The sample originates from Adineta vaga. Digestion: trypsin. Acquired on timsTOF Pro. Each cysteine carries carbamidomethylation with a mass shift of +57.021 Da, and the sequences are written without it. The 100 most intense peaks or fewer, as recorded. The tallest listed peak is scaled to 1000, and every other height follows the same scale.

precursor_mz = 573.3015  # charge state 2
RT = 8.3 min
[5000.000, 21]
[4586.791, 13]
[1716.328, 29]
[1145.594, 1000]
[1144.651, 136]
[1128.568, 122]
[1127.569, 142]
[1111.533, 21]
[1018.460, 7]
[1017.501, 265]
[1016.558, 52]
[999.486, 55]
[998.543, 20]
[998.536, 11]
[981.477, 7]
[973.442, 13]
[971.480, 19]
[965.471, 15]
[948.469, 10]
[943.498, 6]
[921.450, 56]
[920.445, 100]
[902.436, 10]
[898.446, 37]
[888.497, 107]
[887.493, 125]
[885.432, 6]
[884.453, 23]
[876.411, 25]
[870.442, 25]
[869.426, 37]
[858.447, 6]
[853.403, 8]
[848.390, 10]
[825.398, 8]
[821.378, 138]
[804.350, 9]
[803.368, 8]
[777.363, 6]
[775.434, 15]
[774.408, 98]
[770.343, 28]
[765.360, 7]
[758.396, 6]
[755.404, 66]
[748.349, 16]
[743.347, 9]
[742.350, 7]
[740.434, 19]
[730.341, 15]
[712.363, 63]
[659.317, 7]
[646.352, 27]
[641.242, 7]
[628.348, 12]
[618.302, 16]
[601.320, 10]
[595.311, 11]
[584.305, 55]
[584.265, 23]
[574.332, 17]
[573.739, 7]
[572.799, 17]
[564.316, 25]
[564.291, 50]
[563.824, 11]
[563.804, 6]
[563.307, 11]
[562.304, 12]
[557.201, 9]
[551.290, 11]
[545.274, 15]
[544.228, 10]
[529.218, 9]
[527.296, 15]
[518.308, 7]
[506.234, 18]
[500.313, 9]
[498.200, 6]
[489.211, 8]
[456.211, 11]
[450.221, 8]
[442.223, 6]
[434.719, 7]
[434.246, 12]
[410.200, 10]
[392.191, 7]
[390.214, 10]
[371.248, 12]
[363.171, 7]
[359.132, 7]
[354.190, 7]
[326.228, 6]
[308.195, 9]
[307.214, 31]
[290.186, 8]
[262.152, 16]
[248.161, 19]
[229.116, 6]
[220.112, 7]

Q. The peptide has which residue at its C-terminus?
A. Lysine [K].

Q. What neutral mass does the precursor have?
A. 1144.588 Da, obtained as 2 × (m/z − 1.00728).

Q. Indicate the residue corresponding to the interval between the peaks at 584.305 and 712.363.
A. Observed difference: 128.058. Matching residue: glutamine (Q). Residue mass: 128.059.

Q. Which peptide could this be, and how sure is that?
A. {"KPVGSDQWTK": 0.99}

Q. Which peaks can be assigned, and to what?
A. 248.16: y2 +TK; 434.25: y3 +W; 562.30: y4 +Q; 821.38: y7 +GSD; 920.45: y8 +V; 1017.50: y9 +P; 584.31: b6; 712.36: b7 +Q; 898.45: b8 +W; 999.49: b9 +T; 545.27: y4-NH3; 659.32: y5-H2O; 803.37: y7-H2O; 804.35: y7-NH3; 902.44: y8-H2O; 307.21: b3-H2O; 308.20: b3-NH3; 981.48: b9-H2O; 564.29: precursor-H2O++; 1145.59: precursor; 456.21: int. PVGSD; 584.27: int. PVGSDQ; 921.45: y8 M+1

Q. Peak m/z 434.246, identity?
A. The peak at m/z 434.246 is assigned to y3, which represents the last 3 residues (WTK), charge 1+.

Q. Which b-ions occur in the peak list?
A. b6, b7, b8 and b9.

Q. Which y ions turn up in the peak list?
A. y2, y3, y4, y7, y8 and y9.

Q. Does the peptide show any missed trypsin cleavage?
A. Missed sites: 0.